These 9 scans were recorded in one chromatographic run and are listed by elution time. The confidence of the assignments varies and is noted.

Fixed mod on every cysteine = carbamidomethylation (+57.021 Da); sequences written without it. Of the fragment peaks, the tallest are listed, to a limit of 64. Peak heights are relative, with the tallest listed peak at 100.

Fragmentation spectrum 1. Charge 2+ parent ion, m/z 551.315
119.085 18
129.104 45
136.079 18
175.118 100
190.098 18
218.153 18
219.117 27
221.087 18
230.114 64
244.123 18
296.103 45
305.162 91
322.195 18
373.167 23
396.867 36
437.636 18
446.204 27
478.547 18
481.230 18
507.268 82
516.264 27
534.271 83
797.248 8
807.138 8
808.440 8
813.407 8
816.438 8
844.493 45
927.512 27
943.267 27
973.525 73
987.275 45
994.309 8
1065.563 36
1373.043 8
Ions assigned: no ion series assigned
Plausible peptides: not identified

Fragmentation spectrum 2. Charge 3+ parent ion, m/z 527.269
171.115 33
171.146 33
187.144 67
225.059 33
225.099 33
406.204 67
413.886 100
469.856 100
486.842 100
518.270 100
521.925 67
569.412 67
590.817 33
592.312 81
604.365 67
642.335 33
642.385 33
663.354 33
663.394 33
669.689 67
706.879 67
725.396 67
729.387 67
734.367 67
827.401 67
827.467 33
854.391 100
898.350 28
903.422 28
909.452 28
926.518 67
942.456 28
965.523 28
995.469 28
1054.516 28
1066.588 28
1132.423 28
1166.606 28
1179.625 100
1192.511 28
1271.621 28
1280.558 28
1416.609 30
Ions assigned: no ion series assigned
Plausible peptides: unknown

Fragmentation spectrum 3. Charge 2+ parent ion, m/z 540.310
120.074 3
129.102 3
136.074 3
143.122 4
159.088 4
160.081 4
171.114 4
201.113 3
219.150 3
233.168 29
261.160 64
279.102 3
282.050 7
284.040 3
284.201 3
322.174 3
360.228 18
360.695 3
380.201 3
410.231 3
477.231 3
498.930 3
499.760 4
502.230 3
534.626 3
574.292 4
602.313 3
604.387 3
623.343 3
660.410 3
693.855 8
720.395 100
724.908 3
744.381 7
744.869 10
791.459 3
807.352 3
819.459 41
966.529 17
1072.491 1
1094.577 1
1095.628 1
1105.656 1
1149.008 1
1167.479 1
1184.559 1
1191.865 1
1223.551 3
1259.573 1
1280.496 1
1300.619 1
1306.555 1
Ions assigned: 623.343 = y5, 720.395 = y6, 360.695 = y6(2+), 819.459 = y7, 410.231 = y7(2+), 966.529 = y8, 261.160 = b2, 360.228 = b3, 129.102 = y1-H2O, 233.168 = a2, 477.231 = YLEA internal, 136.074 = Y immonium
Plausible peptides:
#1 IFVPYLEAK | 65%
#2 something unlisted | 35%

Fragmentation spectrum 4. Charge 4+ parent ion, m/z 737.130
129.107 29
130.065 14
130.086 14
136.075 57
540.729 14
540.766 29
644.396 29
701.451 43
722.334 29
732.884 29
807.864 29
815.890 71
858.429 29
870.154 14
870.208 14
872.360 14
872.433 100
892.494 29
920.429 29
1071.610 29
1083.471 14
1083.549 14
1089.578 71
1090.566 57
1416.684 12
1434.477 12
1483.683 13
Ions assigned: 701.451 = y6, 1089.578 = y10, 644.396 = b5, 815.890 = b13(2+), 872.433 = b14(2+), 130.086 = y1-NH3, 732.884 = parent-NH3(4+), 136.075 = Y immonium
Plausible peptides:
#1 RLNFLYDHLNNDDLLSDDAIAELKK | 60%
#2 something unlisted | 40%

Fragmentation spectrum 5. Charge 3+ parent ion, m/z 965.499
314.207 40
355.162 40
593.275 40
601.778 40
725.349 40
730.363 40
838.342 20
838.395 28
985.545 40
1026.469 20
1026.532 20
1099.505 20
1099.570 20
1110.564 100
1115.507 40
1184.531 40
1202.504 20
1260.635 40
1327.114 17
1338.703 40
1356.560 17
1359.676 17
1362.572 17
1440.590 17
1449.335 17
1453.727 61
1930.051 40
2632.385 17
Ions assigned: no ion series assigned
Plausible peptides: unassigned

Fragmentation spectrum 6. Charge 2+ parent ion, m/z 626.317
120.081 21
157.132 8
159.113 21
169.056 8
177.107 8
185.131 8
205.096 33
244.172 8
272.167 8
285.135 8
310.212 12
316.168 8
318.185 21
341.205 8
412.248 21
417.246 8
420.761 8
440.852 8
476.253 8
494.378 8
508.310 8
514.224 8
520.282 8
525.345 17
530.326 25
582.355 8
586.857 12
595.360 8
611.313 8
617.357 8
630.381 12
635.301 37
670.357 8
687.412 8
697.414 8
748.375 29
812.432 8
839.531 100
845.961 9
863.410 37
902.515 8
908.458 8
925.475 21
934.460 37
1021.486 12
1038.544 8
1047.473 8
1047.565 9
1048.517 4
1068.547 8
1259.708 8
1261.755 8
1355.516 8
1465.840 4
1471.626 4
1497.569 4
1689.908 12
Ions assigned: 635.301 = y5, 748.375 = y6, 863.410 = y7, 934.460 = y8, 205.096 = b2, 318.185 = b3, 120.081 = F immonium
Plausible peptides:
#1 GFLADLPDFEK | 80%
#2 something unlisted | 20%

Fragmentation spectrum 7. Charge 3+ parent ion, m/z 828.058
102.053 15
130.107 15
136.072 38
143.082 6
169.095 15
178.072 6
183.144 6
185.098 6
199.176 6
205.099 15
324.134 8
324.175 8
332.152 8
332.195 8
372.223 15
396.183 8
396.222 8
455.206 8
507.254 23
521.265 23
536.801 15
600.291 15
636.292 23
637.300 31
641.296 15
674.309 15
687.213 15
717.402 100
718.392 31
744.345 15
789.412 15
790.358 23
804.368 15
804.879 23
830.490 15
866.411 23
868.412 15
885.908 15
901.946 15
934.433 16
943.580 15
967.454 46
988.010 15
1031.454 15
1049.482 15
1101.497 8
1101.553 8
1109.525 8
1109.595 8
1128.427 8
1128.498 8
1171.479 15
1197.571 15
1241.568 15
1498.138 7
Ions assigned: 521.265 = y5, 636.292 = y6, 866.411 = y8, 967.454 = y9, 804.368 = y14(2+), 885.908 = y15(2+), 102.053 = E immonium
Plausible peptides:
#1 GEGGAGGILYPLDWETMVDSTTGR | 90%

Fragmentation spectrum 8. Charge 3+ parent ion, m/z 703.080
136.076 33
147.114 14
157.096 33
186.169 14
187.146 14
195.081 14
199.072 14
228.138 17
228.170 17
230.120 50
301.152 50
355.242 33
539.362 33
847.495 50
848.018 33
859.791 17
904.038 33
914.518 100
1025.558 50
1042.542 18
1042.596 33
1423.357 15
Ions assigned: 147.114 = y1, 914.518 = y8, 847.495 = y16(2+), 904.038 = y17(2+), 301.152 = b3, 1025.558 = y9-NH3, 157.096 = VG internal
Plausible peptides:
#1 TQAIVVGVLALQGAFIEHIK | 60%
#2 something unlisted | 40%

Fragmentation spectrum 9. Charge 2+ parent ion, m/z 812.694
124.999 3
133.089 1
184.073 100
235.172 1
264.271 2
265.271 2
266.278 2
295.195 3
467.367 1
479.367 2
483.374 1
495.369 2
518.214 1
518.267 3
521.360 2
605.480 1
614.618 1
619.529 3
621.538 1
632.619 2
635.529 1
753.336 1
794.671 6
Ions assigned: no ion series assigned
Plausible peptides: unidentified

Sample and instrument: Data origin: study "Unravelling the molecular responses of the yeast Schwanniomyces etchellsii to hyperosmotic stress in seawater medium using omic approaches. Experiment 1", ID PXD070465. The protease used was trypsin. Instrument: TripleTOF 6600+.